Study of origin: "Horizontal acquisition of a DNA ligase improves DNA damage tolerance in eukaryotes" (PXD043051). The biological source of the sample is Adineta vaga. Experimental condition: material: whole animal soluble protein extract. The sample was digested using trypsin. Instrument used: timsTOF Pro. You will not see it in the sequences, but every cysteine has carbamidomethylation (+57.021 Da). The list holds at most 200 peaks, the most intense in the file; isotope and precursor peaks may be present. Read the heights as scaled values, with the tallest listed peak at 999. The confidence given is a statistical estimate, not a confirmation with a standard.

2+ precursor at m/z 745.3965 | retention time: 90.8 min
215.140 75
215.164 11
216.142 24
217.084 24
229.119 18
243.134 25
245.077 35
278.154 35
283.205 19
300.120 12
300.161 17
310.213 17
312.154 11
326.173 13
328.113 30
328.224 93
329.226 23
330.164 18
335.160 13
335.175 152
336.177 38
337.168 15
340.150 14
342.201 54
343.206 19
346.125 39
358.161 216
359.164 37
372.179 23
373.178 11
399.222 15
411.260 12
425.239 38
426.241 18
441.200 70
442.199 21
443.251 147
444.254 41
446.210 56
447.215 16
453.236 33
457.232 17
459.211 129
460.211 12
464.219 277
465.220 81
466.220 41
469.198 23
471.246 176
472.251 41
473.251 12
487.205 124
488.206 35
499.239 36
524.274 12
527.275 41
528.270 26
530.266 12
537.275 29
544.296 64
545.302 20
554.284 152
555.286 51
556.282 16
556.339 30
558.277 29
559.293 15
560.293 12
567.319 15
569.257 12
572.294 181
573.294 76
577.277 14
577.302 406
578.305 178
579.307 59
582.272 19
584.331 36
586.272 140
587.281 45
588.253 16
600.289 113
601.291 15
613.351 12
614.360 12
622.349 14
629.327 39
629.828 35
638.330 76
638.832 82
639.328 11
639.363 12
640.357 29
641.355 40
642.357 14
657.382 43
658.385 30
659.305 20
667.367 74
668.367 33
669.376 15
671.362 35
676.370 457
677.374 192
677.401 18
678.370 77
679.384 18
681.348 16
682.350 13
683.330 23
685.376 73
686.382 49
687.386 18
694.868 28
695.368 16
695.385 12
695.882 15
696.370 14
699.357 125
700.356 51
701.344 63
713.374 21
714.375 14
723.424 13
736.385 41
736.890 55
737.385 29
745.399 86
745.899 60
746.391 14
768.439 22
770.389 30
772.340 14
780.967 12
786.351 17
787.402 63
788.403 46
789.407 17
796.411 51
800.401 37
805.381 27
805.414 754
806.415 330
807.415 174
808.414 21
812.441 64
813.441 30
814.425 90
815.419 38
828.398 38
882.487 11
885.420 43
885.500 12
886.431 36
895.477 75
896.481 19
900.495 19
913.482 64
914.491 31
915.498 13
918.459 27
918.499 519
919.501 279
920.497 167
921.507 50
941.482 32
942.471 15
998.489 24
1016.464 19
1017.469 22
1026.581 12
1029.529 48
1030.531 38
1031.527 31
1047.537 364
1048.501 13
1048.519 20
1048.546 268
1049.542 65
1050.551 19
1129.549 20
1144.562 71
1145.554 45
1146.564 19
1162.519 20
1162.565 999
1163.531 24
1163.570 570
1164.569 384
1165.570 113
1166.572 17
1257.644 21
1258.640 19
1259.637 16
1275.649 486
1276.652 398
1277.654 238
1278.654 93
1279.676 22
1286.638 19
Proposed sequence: TLIDELEVIEGMK - 0.99
Mods: none
Monoisotopic mass: 1488.7745 Da
Precursor mass error: +2.6 ppm
Share of listed intensity explained: 82%
Bonds covered: 11 of 12
Source protein: Heat shock protein 60 (BJG266_LOCUS40920, A0A813QEY6)
Measured neutral mass: 1488.778 Da
Order taken from the database: M12-K13
Annotation:
b2 215.14
b2 iso1 216.14
int DE-CO 217.08
int ID 229.12
int EL 243.13
int DE 245.08
y2 278.15
b3-H2O 310.21
b3 328.22
b3 iso1 329.23
y3 335.18
y3 iso1 336.18
int IDE-H2O 340.15
int LID 342.20
int LID iso1 343.21
int IDE 358.16
int IDE iso1 359.16
int ELE 372.18
int ELE iso1 373.18
int VIEG 399.22
b4-H2O 425.24
b4-H2O iso1 426.24
b4 443.25
b4 iso1 444.25
y4-H2O 446.21
y4-H2O iso1 447.22
y4 464.22
y4 iso1 465.22
y4 iso2 466.22
int LIDE 471.25
int LIDE iso1 472.25
int LIDE iso2 473.25
int DELE 487.21
int DELE iso1 488.21
y9++ 524.27
a5 544.30
a5 iso1 545.30
b5-H2O 554.28
b5-H2O iso1 555.29
y5-H2O 559.29
b5 572.29
b5 iso1 573.29
y5 577.30
y5 iso1 578.31
y5 iso2 579.31
y11-H2O++ 629.33
y11-H2O++ iso1 629.83
y11++ 638.33
y11++ iso1 638.83
y11++ iso2 639.33
a6 657.38
a6 iso1 658.39
b6-H2O 667.37
b6-H2O iso1 668.37
b6-H2O iso2 669.38
y6 676.37
y6 iso1 677.37
b6 685.38
b6 iso1 686.38
b6 iso2 687.39
y12++ 694.87
y12++ iso1 695.37
prec-H2O++ 736.39
prec-NH3++ 736.89
prec-NH3++ iso1 737.39
prec++ 745.40
prec++ iso1 745.90
y7-H2O 787.40
y7-H2O iso1 788.40
y7-H2O iso2 789.41
b7-H2O 796.41
y7 805.41
y7 iso1 806.42
y7 iso2 807.42
y7 iso3 808.41
b7 814.43
a8 885.50
b8-H2O 895.48
b8-H2O iso1 896.48
y8-H2O 900.50
b8 913.48
b8 iso1 914.49
b8 iso2 915.50
y8 918.50
y8 iso1 919.50
y8 iso2 920.50
y8 iso3 921.51
b9 1026.58
y9-H2O 1029.53
y9-H2O iso1 1030.53
y9-H2O iso2 1031.53
y9 1047.54
y9 iso1 1048.55
y9 iso2 1049.54
y9 iso3 1050.55
y10-H2O 1144.56
y10 1162.57
y10 iso1 1163.57
y10 iso2 1164.57
y10 iso3 1165.57
y11-H2O 1257.64
y11-H2O iso1 1258.64
y11-H2O iso2 1259.64
y11 1275.65
y11 iso1 1276.65
y11 iso2 1277.65
y11 iso3 1278.65